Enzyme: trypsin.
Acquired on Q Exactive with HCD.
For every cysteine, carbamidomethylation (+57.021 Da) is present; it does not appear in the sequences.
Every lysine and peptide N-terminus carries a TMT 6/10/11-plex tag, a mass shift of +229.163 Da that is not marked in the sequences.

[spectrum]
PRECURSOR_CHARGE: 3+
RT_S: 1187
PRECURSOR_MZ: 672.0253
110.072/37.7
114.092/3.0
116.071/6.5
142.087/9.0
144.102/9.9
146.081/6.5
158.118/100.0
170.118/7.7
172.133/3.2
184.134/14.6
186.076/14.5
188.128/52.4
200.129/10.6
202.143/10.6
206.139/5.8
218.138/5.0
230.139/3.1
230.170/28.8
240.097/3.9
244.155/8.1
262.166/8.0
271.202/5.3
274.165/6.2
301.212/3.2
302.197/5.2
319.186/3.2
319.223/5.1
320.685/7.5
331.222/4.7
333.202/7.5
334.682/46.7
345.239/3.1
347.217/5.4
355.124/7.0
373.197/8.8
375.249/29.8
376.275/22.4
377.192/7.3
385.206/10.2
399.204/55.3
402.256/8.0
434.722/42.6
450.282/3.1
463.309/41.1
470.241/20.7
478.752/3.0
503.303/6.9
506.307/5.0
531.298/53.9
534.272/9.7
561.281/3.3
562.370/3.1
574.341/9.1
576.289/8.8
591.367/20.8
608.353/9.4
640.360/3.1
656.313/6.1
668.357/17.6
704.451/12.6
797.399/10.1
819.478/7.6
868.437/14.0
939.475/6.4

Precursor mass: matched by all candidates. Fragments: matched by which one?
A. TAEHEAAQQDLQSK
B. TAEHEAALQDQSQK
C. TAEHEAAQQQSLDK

A - TAEHEAAQQDLQSK. How many b and y ions match? 17 for A, 13 for B and 14 for C.

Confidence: confident, 99%
Interpreted peaks: 376.275 y1; 463.309 y2; 591.367 y3; 704.451 y4; 819.478 y5; 331.222 b1; 402.256 b2; 531.298 b3; 668.357 b4; 334.682 b4++; 797.399 b5; 399.204 b5++; 868.437 b6; 434.722 b6++; 939.475 b7; 470.241 b7++; 534.272 b8++; 574.341 y3-NH3; 503.303 a3; 640.360 a4; 110.072 imm(H); 230.170 tag ion